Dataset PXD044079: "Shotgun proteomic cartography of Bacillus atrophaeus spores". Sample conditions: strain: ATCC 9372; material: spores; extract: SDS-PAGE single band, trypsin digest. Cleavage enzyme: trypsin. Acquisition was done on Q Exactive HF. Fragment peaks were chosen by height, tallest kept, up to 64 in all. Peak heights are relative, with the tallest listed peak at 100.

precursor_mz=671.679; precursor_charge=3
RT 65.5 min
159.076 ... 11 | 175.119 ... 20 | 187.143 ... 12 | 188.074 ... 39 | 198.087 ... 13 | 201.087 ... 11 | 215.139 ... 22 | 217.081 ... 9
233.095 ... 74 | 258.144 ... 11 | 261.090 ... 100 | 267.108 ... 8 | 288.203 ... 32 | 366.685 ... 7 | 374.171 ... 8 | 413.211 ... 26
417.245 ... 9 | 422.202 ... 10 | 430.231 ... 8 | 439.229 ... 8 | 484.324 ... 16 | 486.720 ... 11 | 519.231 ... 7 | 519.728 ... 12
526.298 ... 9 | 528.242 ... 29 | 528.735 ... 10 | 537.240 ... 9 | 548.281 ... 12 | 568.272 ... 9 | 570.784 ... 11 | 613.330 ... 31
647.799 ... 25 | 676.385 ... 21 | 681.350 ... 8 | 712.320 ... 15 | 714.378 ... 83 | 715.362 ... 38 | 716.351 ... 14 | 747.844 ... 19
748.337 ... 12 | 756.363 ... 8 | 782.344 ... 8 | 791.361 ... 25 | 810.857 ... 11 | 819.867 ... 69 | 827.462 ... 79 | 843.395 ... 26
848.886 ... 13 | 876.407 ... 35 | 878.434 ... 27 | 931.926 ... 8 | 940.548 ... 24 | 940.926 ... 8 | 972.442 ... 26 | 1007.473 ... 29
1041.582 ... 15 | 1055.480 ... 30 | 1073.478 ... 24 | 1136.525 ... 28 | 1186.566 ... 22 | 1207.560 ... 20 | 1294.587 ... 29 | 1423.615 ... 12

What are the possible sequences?
TDLRGGDQETLLTSIHEK
Confidence in the match: near certain, 99%
Other contenders: none close

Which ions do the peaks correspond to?
217.08 [b2]; 258.14 [y2-H2O]; 413.21 [y3]; 422.20 [b8²⁺]; 439.23 [int(TSIH)]; 486.72 [b9²⁺]; 526.30 [y4]; 528.24 [b10-H2O²⁺]; 528.74 [b10-NH3²⁺]; 537.24 [b10²⁺]; 613.33 [y5]; 714.38 [y6]; 827.46 [y7]; 843.40 [b8]; 940.55 [y8]; 972.44 [b9]; 1041.58 [y9]; 1055.48 [b10-H2O]; 1073.48 [b10]; 1186.57 [b11]
Likely also present: MEIGSAESAEESDKMEIR, charge 3, m/z 671.30; its peaks: 175.12 [y1]; 261.09 [b2]; 288.20 [y2]; 374.17 [b3]; 417.25 [y3]; 676.39 [y5]; 878.43 [y7]; 1136.53 [y9]; 1207.56 [y10]; 1294.59 [y11]